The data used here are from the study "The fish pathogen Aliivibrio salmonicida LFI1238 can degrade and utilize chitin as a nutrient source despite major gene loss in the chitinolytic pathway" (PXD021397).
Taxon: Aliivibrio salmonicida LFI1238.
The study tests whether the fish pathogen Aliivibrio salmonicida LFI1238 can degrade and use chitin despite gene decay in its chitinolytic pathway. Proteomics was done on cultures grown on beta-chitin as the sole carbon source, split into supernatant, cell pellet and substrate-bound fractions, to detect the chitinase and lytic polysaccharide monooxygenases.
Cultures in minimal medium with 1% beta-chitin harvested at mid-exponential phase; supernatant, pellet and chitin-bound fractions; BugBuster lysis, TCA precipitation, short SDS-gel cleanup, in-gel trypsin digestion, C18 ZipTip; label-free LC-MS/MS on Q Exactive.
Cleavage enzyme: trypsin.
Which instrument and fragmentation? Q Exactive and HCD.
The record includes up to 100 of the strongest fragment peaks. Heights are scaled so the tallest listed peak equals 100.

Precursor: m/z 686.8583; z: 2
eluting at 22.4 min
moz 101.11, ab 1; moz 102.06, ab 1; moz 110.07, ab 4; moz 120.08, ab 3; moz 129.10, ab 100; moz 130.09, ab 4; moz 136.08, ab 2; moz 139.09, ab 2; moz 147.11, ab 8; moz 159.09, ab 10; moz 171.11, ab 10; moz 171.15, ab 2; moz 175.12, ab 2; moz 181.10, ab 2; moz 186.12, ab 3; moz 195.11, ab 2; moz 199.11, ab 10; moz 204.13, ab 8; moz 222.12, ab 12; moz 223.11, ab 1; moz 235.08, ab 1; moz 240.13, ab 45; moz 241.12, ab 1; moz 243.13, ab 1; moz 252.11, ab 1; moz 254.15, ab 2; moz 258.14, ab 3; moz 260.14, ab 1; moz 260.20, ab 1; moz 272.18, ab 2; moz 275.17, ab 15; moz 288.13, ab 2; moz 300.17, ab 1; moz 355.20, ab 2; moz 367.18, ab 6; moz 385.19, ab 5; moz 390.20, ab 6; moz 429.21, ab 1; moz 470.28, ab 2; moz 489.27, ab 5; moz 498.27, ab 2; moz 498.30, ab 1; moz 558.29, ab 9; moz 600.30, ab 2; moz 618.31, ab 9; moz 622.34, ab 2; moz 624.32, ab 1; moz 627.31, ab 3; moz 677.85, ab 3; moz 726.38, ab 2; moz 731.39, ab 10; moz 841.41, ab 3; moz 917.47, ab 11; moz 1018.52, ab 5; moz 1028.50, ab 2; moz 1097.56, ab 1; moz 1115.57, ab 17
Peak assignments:
m/z 147.11: y1+
m/z 204.13: y2+
m/z 275.17: y3+
m/z 390.20: y4+
m/z 489.27: y5+
m/z 618.31: y6+
m/z 731.39: y7+
m/z 917.47: y8+
m/z 1018.52: y9+
m/z 1115.57: y10+
m/z 558.29: y10++
m/z 622.34: y11++
m/z 258.14: b2+
m/z 355.20: b3+
m/z 129.10: y1-H2O+
m/z 130.09: y1-NH3+
m/z 186.12: y2-H2O+
m/z 600.30: y6-H2O+
m/z 1097.56: y10-H2O+
m/z 240.13: b2-H2O+
m/z 241.12: b2-NH3+
m/z 624.32: b5-H2O+
m/z 102.06: a1+
m/z 677.85: parent-H2O++
m/z 171.11: internal PT-CO
m/z 181.10: internal PT-H2O
m/z 199.11: internal PT
m/z 243.13: internal IE
m/z 260.14: internal TW-CO
m/z 272.18: internal WI-CO
m/z 288.13: internal TW
m/z 300.17: internal WI
m/z 367.18: internal PTW-H2O
m/z 385.19: internal PTW
m/z 429.21: internal WIE
m/z 498.27: internal PTWI
m/z 627.31: internal PTWIE
m/z 726.38: internal PTWIEV
m/z 101.11: immonium K
m/z 159.09: immonium W
Candidate peptides: {"EKPTWIEVDAGK": "confident, 99%"}
PTMs: none | Formula: C62H97N15O20 | Calculated mass: 1371.7034 Da | Error: -1.0 ppm | Matched intensity: 88% | Cleavages seen: 11 of 11 | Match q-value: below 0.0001 | Organism: Aliivibrio salmonicida | Neutral mass: 1371.702 Da